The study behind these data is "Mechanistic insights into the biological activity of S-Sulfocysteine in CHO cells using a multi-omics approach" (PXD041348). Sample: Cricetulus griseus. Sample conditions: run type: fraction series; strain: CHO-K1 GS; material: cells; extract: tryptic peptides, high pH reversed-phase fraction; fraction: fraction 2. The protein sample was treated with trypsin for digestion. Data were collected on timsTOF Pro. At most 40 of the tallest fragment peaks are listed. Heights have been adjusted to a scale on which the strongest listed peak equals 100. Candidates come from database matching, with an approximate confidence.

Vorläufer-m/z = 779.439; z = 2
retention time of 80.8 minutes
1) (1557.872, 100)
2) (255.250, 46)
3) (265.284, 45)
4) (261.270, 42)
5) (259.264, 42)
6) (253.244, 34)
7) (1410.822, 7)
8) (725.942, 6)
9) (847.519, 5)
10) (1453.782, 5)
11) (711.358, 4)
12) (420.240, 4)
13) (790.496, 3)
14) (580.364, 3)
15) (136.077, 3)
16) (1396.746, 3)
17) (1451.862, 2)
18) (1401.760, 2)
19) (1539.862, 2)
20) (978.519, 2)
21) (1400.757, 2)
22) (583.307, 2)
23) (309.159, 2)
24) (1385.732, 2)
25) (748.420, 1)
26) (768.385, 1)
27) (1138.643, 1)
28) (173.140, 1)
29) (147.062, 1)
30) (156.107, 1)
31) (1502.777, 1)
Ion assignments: 580.364 y2, 790.496 y4, 847.519 y5, 1138.643 y7, 420.240 b1, 583.307 b2, 711.358 b3, 768.385 b4, 978.519 b6, 1410.822 b7, 1557.872 precursor, 136.077 imm. Y
Top candidate: (+304.21)-DYQGPLK(+304.21)E (fairly high)
PTMs: a TMTpro tag on the N-terminus and a TMTpro tag on K7 | Formula: C58[13C]14H114N12[15N]4O21 | Bond coverage: 6 of 7 | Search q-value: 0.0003 | Measured neutral mass: 1556.863 Da | Cleavage: one end was not made by the enzyme | Order not fixed by the main ion series: P5-L6